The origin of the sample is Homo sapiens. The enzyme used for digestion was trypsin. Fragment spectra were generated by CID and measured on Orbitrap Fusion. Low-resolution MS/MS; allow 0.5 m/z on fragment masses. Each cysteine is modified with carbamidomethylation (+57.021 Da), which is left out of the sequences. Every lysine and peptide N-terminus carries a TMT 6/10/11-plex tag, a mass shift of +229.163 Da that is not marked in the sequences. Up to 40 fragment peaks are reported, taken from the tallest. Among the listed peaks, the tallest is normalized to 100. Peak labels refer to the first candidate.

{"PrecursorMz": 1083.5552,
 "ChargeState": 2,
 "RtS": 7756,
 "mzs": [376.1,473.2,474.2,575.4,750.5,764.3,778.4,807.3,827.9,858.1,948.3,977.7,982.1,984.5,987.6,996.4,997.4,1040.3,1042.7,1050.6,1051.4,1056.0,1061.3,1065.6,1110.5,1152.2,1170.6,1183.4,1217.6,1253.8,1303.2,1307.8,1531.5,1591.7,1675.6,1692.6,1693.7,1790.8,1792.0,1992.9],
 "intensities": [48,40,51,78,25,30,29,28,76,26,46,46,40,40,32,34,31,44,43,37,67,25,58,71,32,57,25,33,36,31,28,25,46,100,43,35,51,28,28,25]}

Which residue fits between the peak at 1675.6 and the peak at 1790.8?
The gap is 115.2, which matches aspartate (D), residue mass 115.0.

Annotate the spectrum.
y1 +K 376.1 | y4 +MQD 750.5 | y7 +SNV 1050.6 | y11 1591.7 | y12 +T 1692.6 | b2 +LM 474.2 | b3 +T 575.4 | b5 +PW 858.1 | b6 +E 987.6 | b12 1675.6 | b13 +D 1790.8 | b13+i 1792.0

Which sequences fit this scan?
LMTPWEESNVMQDK
Certainty: confident, 99%